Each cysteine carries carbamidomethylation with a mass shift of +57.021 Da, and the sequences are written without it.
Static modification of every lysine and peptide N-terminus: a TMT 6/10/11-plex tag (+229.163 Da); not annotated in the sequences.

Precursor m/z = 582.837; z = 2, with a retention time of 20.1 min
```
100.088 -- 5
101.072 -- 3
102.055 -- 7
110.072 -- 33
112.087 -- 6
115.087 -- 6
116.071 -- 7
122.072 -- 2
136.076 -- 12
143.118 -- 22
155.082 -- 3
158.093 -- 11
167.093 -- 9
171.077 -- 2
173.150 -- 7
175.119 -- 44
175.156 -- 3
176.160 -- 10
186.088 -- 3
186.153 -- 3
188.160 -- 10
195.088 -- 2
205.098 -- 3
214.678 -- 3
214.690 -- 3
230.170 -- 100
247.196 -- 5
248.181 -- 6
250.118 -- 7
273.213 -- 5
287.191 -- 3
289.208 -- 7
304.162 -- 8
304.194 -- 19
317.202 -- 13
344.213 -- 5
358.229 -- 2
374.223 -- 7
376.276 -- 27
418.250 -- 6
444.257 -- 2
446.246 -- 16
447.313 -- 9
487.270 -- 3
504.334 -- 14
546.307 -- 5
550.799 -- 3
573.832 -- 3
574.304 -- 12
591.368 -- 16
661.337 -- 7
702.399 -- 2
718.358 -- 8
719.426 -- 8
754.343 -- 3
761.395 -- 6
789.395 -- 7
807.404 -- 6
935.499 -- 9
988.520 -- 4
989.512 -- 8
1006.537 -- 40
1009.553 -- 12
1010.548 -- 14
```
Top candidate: SEQSGAK (confidence 0.99)
Mods: only the fixed ones
Elemental formula: C43[13C]8H87N11[15N]2O17
Theoretical neutral mass: 1163.6552 Da
Intensity explained: 42%
Cleavages seen: 6 of 6
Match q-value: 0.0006
Protein: Heat shock protein beta-1 (Hspb1, P14602)
Residues: 203-209
Species: Mus musculus
Neutral mass: 1163.659 Da
Order not fixed by the main ion series: none
Marked peaks:
  376.276 y_1+ +K
  447.313 y_2+ +A
  504.334 y_3+ +G
  591.368 y_4+ +S
  719.426 y_5+ +Q
  317.202 b_1+ +S
  446.246 b_2+ +E
  574.304 b_3+ +Q
  661.337 b_4+ +S
  718.358 b_5+ +G
  789.395 b_6+ +A
  702.399 y_5-NH3+
  289.208 a_1+
  418.250 a_2+
  546.307 a_3+
  761.395 a_6+
  573.832 precursor-H2O++
  101.072 imm. Q
  102.055 imm. E
  230.170 tag ion

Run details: Sample species: Mus musculus. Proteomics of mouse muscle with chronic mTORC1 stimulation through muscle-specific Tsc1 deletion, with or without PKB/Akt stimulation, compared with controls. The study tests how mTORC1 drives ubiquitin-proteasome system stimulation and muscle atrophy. Conditions of this sample: material: skeletal muscle. The proteins had been digested by trypsin. Recorded on Q Exactive HF.